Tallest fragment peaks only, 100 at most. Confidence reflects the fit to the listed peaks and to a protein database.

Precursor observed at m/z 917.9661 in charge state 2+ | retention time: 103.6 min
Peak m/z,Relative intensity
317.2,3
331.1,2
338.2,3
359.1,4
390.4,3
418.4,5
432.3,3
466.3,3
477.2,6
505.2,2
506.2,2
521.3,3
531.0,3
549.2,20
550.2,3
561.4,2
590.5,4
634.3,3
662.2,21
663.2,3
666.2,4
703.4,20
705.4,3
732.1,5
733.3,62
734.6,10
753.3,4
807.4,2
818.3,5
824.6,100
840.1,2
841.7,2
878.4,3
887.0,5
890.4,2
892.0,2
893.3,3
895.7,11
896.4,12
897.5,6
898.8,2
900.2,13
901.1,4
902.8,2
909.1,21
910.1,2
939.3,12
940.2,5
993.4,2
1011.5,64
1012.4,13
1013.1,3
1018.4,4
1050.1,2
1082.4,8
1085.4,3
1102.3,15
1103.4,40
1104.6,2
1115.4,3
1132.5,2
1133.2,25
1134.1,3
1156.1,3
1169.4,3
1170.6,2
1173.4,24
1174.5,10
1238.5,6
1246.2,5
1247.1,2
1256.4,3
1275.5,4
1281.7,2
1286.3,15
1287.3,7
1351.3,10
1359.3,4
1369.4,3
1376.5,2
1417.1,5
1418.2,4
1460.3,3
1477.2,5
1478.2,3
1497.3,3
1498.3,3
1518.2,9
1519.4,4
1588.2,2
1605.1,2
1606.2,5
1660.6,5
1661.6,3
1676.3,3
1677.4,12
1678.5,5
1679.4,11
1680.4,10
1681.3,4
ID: [+229.1629]-STMLAYDASSIQYR
How sure: 0.99
Competing matches: none
Calculated mass: 1833.9134 Da; Precursor mass error: +2.3 ppm; Matched intensity: 43%; Bonds covered: 11 of 13; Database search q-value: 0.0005; Precursor neutral mass: 1833.918 Da; Order not shown by the fragments: T2-M3, I11-Q12
Marked peaks:
| m/z | ion |
|---|---|
| 317.2 | b1 |
| 338.2 | y2 |
| 549.2 | b3 |
| 550.2 | b3 13C |
| 634.3 | a4 |
| 662.2 | b4 |
| 663.2 | b4 13C |
| 666.2 | y5 |
| 705.4 | a5 |
| 733.3 | b5 |
| 753.3 | y6 |
| 878.4 | b6-H2O |
| 896.4 | b6 |
| 897.5 | b6 13C |
| 909.1 | precursor-H2O^2+ |
| 939.3 | y8 |
| 940.2 | y8 13C |
| 993.4 | b7-H2O |
| 1011.5 | b7 |
| 1012.4 | b7 13C |
| 1082.4 | b8 |
| 1085.4 | y9-NH3 |
| 1102.3 | y9 |
| 1169.4 | b9 |
| 1170.6 | b9 13C |
| 1173.4 | y10 |
| 1174.5 | y10 13C |
| 1238.5 | b10-H2O |
| 1256.4 | b10 |
| 1660.6 | b13 |
| 1661.6 | b13 13C |

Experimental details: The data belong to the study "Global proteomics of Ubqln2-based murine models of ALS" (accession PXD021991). Species in the dataset: Homo sapiens and Mus musculus. Sample conditions: material: hippocampus; tmt channels: Ubqln2 knockout and wild type littermates mixed; method: TMT10-plex SPS-MS3, Orbitrap Fusion; fraction: 8. The proteins had been digested by trypsin. Note that fragmentation was by CID. Fragment masses are of low resolution, good to about 0.5 m/z.